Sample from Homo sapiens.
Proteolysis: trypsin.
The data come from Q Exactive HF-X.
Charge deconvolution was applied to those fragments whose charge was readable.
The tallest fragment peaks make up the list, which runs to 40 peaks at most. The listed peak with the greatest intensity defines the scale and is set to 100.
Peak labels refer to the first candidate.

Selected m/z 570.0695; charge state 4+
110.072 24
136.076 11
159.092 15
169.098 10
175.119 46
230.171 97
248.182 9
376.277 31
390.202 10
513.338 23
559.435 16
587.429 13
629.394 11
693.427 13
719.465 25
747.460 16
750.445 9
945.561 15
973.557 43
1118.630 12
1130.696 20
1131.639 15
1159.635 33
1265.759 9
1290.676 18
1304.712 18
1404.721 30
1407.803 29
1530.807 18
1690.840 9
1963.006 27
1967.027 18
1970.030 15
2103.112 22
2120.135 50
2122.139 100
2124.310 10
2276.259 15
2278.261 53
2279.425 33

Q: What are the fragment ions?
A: 175.12 (y1), 1118.63 (y7), 1304.71 (y8), 1530.81 (y10), 1690.84 (y11), 587.43 (b1), 747.46 (b2), 973.56 (b4), 1159.64 (b5), 1290.68 (b6), 1404.72 (b7), 629.39 (y3-NH3), 559.44 (a1), 719.47 (a2), 945.56 (a4), 1131.64 (a5), 159.09 (imm(W)), 230.17 (whole tag)

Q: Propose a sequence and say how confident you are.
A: [+229.1629]-K[+229.1629]C[+57.0215]PEWMNVQNK[+229.1629]R
Confidence: 0.99

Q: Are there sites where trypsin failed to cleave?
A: 2 missed: after K1 and K11.

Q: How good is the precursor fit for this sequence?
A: theoretical_mz=570.0695; error=-0.1 ppm.